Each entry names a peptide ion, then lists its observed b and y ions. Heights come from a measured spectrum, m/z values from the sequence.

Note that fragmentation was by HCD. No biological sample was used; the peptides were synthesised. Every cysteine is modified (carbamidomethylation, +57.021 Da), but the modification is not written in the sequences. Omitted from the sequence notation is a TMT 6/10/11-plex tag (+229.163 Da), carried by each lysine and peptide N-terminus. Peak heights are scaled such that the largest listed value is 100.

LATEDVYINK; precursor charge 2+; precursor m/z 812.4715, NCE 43
343.254 53 b1
376.276 29 y1
414.291 32 b2
490.319 39 y2
515.339 14 b3
603.403 21 y3
644.382 13 b4
759.409 100 b5
766.466 17 y4
858.477 32 b6
865.534 12 y5
980.561 5 y6
1021.540 24 b7
1109.604 3 y7
1134.624 5 b8
1210.652 3 y8
1248.667 2 b9
1281.689 4 y9

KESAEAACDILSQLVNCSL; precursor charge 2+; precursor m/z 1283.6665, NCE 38
379.165 3 y3
493.208 2 y4
587.428 5 b1
710.861 100 b9^2+
716.471 4 b2
767.403 35 b10^2+
803.503 2 b3
823.945 18 b11^2+
867.461 8 b12^2+
874.540 3 b4
931.490 5 b13^2+
988.032 1 b14^2+
1003.582 6 b5
1074.620 5 b6
1145.657 4 b7
1305.687 1 b8
1420.714 10 b9
1533.798 3 b10
1646.882 1 b11

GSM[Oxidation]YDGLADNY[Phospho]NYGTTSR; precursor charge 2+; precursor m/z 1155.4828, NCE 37
175.119 79 y1
262.151 52 y2
287.192 60 b1
363.199 43 y3
374.224 93 b2
464.246 20 y4
521.259 77 b3
684.331 46 y6
798.374 19 y7
799.349 53 b5
856.371 13 b6
969.455 18 b7
1040.492 11 b8
1155.447 100 y9
1270.474 17 y10
1341.511 20 y11
1454.595 8 y12
1511.616 64 y13
1512.592 65 b11
1626.643 7 y14

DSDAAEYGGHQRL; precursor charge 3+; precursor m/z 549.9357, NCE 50
277.164 6 y4^2+
288.203 5 y2
305.675 1 y5^2+
334.185 2 y6^2+
345.197 12 b1
416.262 10 y3
432.229 8 b2
547.256 100 b3
553.320 3 y4
610.342 3 y5
618.293 36 b4
667.363 10 y6
689.330 13 b5
818.373 3 b6
830.427 3 y7

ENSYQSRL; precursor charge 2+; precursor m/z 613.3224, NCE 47
132.102 4 y1
288.203 7 y2
359.213 36 b1
375.235 8 y3
473.256 47 b2
503.294 4 y4
547.775 6 b7^2+
560.288 100 b3
666.357 6 y5
723.351 35 b4
753.389 5 y6
851.410 15 b5
867.432 12 y7

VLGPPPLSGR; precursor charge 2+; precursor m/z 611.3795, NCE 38
175.119 21 y1
232.140 5 y2
265.158 1 y5^2+
313.685 2 y6^2+
319.172 6 y3
329.239 100 b1
362.211 2 y7^2+
432.257 2 y4
442.323 45 b2
499.344 90 b3
529.309 6 y5
596.397 13 b4
626.362 11 y6
723.415 42 y7
780.436 63 y8
893.520 77 y9
903.586 6 b7
990.619 3 b8

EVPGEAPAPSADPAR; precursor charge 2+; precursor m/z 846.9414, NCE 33
175.119 11 y1
343.209 100 y3
359.213 40 b1
458.281 42 b2
555.334 1 b3
612.355 1 b4
618.304 1 y13^2+
741.398 8 b5
812.435 9 b6
881.448 6 y9
952.485 4 y10
980.525 4 b8
1138.549 1 y12
1235.601 12 y13
1334.670 1 y14
1350.674 6 b12

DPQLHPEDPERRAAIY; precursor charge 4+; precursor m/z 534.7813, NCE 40
182.081 9 y1
295.165 2 y2
345.197 45 b1
375.224 17 y6^2+
410.729 6 b5^2+
439.746 1 y7^2+
442.250 5 b2
488.272 100 y8^2+
523.777 2 b7^2+
545.786 5 y9^2+
570.308 39 b3
581.291 7 b8^2+
593.341 2 y5
610.307 1 y10^2+
658.833 23 y11^2+
683.393 24 b4
727.363 3 y12^2+
749.442 3 y6
783.905 2 y13^2+
820.451 3 b5
975.537 2 y8

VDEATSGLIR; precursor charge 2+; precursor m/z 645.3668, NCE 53
175.119 100 y1
288.203 9 y2
329.239 24 b1
444.266 65 b2
458.309 4 y4
573.308 60 b3
644.345 24 b4
717.425 6 y7
745.393 9 b5
832.425 6 b6
846.468 5 y8
889.446 6 b7